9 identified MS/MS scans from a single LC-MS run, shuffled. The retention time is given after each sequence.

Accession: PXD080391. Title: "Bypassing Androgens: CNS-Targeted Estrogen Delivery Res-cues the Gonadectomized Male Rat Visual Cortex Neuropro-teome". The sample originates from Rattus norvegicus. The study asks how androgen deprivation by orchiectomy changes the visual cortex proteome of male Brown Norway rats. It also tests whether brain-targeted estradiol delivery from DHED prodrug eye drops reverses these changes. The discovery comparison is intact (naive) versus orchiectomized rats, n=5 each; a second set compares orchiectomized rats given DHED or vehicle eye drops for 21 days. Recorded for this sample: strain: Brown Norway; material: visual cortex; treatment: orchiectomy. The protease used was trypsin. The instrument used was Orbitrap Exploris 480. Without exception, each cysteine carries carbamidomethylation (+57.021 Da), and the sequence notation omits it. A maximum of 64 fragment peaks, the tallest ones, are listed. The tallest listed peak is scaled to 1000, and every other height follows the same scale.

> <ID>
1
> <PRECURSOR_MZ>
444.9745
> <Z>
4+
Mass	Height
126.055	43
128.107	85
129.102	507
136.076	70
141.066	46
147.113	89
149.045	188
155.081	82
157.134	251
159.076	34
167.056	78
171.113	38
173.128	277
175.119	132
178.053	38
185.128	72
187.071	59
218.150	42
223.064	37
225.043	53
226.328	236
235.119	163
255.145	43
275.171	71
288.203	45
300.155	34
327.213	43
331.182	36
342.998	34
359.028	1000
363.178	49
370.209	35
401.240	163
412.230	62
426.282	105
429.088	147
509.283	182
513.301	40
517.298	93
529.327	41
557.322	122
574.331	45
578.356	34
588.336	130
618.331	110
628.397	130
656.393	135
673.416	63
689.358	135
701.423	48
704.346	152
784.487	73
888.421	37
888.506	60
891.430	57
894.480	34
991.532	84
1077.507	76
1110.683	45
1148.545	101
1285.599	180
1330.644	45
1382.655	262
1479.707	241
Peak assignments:
- a2+, 173.128
- y1+, 175.119
- y5+, 618.331
- y8+, 891.430
- y9+, 1077.507
- y10+, 1148.545
- y11+, 1285.599
- y12+, 1382.655
- y13+, 1479.707
Rank 1: VTPPPHAWASDSEARR, 99%
Likely also present: RGLVMVKPGSIQPHQK, 4+, precursor 444.51. Ions: y1+ 147.113, y2+ 275.171, b3+ 327.213, y3+ 412.230, b4+ 426.282, y4+ 509.283, b5+ 557.322, b6+ 656.393, b7+ 784.487, y8+ 894.480, y9+ 991.532
Recorded at 30.9 min

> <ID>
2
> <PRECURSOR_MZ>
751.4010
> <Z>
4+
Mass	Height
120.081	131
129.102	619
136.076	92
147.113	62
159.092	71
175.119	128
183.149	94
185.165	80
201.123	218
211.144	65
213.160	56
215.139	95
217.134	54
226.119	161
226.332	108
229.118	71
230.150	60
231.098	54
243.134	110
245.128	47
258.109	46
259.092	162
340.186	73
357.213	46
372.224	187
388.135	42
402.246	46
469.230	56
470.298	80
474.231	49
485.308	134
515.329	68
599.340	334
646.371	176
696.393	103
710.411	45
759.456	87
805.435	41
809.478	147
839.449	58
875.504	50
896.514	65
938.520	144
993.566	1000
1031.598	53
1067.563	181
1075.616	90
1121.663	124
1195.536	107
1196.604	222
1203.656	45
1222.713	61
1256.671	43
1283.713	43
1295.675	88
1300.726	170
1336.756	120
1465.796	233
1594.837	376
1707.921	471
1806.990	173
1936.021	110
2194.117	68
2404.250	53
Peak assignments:
- y1+, 175.119
- int(PL-CO), 183.149
- int(VI-CO), 185.165
- a2+, 201.123
- int(PL), 211.144
- int(VI), 213.160
- int(LE-CO), 215.139
- b2+, 229.118
- int(TK), 230.150
- int(EE-CO), 231.098
- int(LE), 243.134
- int(EE), 259.092
- b3-NH3+, 340.186
- b3+, 357.213
- int(EEE), 388.135
- y3+, 402.246
- int(EPLE), 469.230
- b4+, 470.298
- y4+, 515.329
- b5+, 599.340
- y5+, 646.371
- b6+, 696.393
- y6+, 759.456
- b7+, 809.478
- y7+, 896.514
- b8+, 938.520
- y8+, 993.566
- b9+, 1067.563
- y9+, 1121.663
- b10+, 1196.604
- y10+, 1222.713
- b11+, 1295.675
- y11+, 1336.756
- y12+, 1465.796
- y13+, 1594.837
- y14+, 1707.921
- y15+, 1806.990
- y16+, 1936.021
- y18+, 2194.117
- y20+, 2404.250
Rank 1: DLKLEPLEEEVIEENTKPHIMLVQR, 99%
Recorded at 78.9 min

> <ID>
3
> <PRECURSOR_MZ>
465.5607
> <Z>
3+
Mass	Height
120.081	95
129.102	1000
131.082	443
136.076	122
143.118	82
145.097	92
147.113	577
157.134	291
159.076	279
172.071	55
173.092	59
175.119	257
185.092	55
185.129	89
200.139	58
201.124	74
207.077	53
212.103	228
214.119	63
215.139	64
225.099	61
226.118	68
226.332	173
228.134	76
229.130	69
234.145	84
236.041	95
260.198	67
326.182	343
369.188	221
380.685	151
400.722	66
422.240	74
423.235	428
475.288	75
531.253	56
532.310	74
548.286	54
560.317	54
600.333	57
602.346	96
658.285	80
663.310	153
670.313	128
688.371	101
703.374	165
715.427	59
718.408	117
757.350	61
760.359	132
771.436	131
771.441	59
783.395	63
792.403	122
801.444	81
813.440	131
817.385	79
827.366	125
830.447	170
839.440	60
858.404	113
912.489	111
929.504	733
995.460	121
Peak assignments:
- y1-H2O+, 129.102
- immonium Y, 136.076
- y1+, 147.113
- a2+, 157.134
- b2+, 185.129
- y5+, 658.285
- y6+, 757.350
- y7+, 858.404
- y8+, 995.460
Rank 1: ALTNHTVYCSTK, 99%
Likely also present: NGPDQWSK, 2+, precursor 466.22. Ions: b2+ 172.071, y2+ 234.145, y4+ 548.286, y5+ 663.310, y6+ 760.359, y7+ 817.385
Recorded at 23.9 min

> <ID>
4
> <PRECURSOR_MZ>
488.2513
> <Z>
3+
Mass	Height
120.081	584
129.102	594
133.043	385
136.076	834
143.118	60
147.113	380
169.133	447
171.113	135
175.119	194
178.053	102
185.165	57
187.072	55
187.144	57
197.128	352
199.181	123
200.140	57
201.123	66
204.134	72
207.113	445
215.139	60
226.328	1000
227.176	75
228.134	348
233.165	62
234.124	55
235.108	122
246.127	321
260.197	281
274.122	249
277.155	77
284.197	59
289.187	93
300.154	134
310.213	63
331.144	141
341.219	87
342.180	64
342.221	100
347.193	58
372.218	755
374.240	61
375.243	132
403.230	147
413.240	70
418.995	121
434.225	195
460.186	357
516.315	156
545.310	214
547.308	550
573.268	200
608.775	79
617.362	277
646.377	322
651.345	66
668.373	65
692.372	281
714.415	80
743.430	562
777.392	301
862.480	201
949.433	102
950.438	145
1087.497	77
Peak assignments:
- y1-H2O+, 129.102
- a1+, 133.043
- y1+, 147.113
- y2-H2O+, 200.140
- y2-NH3+, 201.123
- a2+, 246.127
- b2+, 274.122
- y3+, 289.187
- int(LGE), 300.154
- b3+, 331.144
- y4+, 403.230
- int(LGEL), 413.240
- b4+, 460.186
- y5+, 516.315
- b5+, 573.268
- y6+, 617.362
- y7+, 777.392
Rank 1: CLGELICTLNAAK, 99%
Recorded at 72.8 min

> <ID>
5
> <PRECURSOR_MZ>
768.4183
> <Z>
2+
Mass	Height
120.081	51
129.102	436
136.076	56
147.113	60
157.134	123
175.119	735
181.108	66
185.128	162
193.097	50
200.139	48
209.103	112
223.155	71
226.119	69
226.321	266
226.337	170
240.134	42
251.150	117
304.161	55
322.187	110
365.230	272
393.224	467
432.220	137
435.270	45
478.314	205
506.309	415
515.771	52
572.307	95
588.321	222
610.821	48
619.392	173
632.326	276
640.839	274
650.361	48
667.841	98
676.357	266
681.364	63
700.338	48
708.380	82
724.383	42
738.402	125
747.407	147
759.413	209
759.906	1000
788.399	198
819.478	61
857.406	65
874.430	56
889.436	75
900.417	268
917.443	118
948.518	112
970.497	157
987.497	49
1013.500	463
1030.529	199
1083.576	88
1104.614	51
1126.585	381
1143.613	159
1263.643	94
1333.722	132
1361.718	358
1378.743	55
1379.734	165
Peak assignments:
- a2+, 157.134
- y1+, 175.119
- int(AH-CO), 181.108
- b2+, 185.128
- int(AH), 209.103
- int(HL-CO), 223.155
- int(HL), 251.150
- y2+, 304.161
- int(LAH), 322.187
- a4+, 365.230
- b4+, 393.224
- y3+, 432.220
- int(LAHL), 435.270
- a5+, 478.314
- b5+, 506.309
- y8++, 515.771
- y9++, 572.307
- y4+, 588.321
- b6+, 619.392
- y10-NH3++, 632.326
- y10++, 640.839
- y11-NH3++, 667.841
- y11++, 676.357
- b12++, 681.364
- y5-NH3+, 700.338
- y12-NH3++, 724.383
- p-H2O++, 759.413
- p-NH3++, 759.906
- y6+, 788.399
- b8+, 819.478
- y7-NH3+, 900.417
- y7+, 917.443
- b9+, 948.518
- y8-NH3+, 1013.500
- y8+, 1030.529
- b10+, 1104.614
- y9-NH3+, 1126.585
- y9+, 1143.613
- y10-NH3+, 1263.643
- a12+, 1333.722
- b12+, 1361.718
Rank 1: ALAHLLEAERQER, 99%
Recorded at 36.4 min

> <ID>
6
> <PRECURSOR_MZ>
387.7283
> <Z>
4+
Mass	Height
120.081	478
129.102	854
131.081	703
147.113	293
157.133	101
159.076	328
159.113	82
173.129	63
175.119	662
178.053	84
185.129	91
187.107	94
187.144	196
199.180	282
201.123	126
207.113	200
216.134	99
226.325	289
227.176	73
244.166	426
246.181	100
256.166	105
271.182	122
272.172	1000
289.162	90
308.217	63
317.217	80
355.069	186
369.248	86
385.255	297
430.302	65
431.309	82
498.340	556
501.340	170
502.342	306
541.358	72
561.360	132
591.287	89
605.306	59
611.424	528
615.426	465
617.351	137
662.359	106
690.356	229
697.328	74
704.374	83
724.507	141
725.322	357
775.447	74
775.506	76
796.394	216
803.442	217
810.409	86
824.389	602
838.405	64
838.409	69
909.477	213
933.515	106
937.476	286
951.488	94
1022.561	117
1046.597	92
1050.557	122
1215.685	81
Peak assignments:
- a2+, 159.113
- y1+, 175.119
- b2+, 187.107
- y2+, 272.172
- y3+, 385.255
- y4+, 498.340
- y5+, 611.424
- y10++, 617.351
- y6+, 724.507
- a7+, 796.394
- b7+, 824.389
- a8+, 909.477
- b8+, 937.476
- a9+, 1022.561
- b9+, 1050.557
- y10-H2O+, 1215.685
Rank 1: VSKEQDHIIIIPR, 99%
Recorded at 39.4 min

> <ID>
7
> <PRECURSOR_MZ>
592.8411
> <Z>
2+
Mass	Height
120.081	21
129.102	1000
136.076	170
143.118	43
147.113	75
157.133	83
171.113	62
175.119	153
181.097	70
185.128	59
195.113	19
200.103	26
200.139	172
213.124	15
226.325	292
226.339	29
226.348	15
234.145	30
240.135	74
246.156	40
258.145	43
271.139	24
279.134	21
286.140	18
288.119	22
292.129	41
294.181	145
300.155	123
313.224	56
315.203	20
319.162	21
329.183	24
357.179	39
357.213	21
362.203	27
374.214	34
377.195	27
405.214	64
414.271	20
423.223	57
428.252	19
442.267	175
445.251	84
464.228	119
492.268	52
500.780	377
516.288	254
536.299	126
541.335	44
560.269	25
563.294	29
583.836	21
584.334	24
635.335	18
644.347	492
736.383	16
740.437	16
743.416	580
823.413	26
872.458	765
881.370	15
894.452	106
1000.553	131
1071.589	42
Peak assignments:
- a2+, 157.133
- y1+, 175.119
- b2+, 185.128
- int(QA), 200.103
- int(AK), 200.139
- int(KE-H2O), 240.135
- y2+, 246.156
- int(KE), 258.145
- int(QAA), 271.139
- b3+, 313.224
- int(AKE), 329.183
- int(EVQ), 357.179
- int(KEV), 357.213
- b7-NH3++, 362.203
- y3+, 374.214
- a4+, 414.271
- int(AKEV), 428.252
- b4+, 442.267
- y4+, 445.251
- y9-NH3++, 492.268
- y9++, 500.780
- y5+, 516.288
- y10++, 536.299
- b5+, 541.335
- p-H2O++, 583.836
- p-NH3++, 584.334
- y6+, 644.347
- b7+, 740.437
- y7+, 743.416
- y8+, 872.458
- y9+, 1000.553
- y10+, 1071.589
Rank 1: LAKEVQAAQAR, 99%
Likely also present: YQASTSNTVSK, 2+, precursor 593.29. Ions: y1+ 147.113, y2+ 234.145, b2+ 292.129, y6+ 635.335, y7+ 736.383, y8+ 823.413, y9+ 894.452
Recorded at 19.7 min

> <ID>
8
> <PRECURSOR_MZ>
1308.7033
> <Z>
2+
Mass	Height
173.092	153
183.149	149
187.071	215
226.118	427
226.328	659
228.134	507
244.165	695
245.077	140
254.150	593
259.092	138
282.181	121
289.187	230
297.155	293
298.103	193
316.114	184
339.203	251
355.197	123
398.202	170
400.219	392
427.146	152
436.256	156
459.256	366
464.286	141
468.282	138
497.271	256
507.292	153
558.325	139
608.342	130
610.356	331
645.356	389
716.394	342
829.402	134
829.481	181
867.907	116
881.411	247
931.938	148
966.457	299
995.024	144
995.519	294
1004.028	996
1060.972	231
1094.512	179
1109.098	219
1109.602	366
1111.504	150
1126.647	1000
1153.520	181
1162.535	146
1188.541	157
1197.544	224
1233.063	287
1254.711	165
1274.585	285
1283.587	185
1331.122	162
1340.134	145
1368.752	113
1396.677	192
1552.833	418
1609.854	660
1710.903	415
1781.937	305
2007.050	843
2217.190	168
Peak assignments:
- b2+, 173.092
- int(QP), 226.118
- int(VQ), 228.134
- y2+, 244.165
- b3-H2O+, 254.150
- int(PQA), 297.155
- int(QPL), 339.203
- y3-NH3+, 355.197
- int(PQAT), 398.202
- b4+, 400.219
- int(QPLP), 436.256
- y4+, 459.256
- b5+, 497.271
- int(PLPQA), 507.292
- y5+, 558.325
- int(PLPQAT), 608.342
- b6+, 610.356
- y6+, 645.356
- y7+, 716.394
- y8+, 829.481
- y20-H2O++, 995.024
- y20-NH3++, 995.519
- y20++, 1004.028
- y22++, 1109.098
- y22++ 13C, 1109.602
- y11+, 1126.647
- y12+, 1254.711
- y13+, 1368.752
- y15+, 1552.833
- y16+, 1609.854
- y17+, 1710.903
- y18+, 1781.937
- y20+, 2007.050
- y22+, 2217.190
Rank 1: ATVQPLPQATGPSNQPSLLASVSQPK, 99%
Recorded at 70.1 min

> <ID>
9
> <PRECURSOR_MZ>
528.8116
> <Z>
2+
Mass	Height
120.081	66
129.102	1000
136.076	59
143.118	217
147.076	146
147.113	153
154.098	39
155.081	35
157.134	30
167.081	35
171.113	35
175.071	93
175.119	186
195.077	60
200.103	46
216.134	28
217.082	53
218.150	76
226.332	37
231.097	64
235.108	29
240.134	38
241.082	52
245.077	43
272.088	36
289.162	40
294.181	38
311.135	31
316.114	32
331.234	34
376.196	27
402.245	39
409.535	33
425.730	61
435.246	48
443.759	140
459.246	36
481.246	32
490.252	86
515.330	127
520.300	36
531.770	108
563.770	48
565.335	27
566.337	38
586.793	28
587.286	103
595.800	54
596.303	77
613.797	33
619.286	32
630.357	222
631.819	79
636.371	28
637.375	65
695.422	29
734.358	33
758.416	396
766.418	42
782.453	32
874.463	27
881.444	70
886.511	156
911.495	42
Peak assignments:
- a2+, 143.118
- b2+, 171.113
- y1+, 175.119
- y2+, 289.162
- y3+, 402.245
- y7-NH3++, 435.246
- y7++, 443.759
- y4+, 515.330
- p-NH3++, 520.300
- y5+, 630.357
- y6+, 758.416
- y7+, 886.511
Rank 1: GIKQDLINR, 99%
Recorded at 31.1 min